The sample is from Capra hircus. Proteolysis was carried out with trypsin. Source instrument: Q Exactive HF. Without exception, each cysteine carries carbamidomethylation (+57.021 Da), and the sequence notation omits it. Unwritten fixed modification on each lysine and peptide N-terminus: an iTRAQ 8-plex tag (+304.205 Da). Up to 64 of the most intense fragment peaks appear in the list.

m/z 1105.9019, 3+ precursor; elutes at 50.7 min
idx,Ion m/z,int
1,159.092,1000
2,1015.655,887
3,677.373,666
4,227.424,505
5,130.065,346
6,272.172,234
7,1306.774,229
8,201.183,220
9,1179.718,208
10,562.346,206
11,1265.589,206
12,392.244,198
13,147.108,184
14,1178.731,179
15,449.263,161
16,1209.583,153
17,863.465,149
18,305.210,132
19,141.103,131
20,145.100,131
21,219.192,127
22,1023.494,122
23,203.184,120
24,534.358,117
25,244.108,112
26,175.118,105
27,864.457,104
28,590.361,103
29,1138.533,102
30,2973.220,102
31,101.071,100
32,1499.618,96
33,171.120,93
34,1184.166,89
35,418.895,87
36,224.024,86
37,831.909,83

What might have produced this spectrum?
SGLDWCNAGWLSDGSVQYPITKPR, probability 99%

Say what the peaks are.
159.092  imm(W)
1015.655  y6
677.373  b4
272.172  y2
1306.774  y8
562.346  b3
1265.589  b9
392.244  b1
1178.731  y7
449.263  b2
863.465  b5
305.210  intact tag
1023.494  b6
534.358  a3
244.108  int(GW)
175.118  y1
101.071  imm(Q)

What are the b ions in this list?
b1, b2, b3, b4, b5, b6 and b9.

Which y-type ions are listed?
y1, y2, y6, y7 and y8.

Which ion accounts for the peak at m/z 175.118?
Peak m/z 175.118 -> y1: the last residue (R), charge 1+.

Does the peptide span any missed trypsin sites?
No site was missed.